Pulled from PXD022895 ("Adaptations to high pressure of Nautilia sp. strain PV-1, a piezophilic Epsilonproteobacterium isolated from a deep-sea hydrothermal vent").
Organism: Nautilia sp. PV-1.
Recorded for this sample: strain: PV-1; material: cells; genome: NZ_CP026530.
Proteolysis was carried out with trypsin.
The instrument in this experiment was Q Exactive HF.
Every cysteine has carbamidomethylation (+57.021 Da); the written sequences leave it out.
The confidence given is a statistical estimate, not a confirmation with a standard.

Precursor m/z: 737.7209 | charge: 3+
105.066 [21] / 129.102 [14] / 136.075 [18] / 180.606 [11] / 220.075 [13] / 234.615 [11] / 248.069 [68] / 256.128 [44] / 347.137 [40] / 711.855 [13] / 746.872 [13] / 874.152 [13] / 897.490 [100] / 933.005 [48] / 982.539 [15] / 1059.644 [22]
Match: SCVAPGGHEEKPVYLVDIIK
Probability correct: 60%
Peak assignments:
105.066 [21] unknown / 129.102 [14] y1-H2O+ / 136.075 [18] imm(Y) / 180.606 [11] unknown / 220.075 [13] a2+ / 234.615 [11] unknown / 248.069 [68] b2+ / 256.128 [44] unknown / 347.137 [40] b3+ / 711.855 [13] unknown / 746.872 [13] unknown / 874.152 [13] unknown / 897.490 [100] y16++ / 933.005 [48] y17++ / 982.539 [15] y18++ / 1059.644 [22] y9+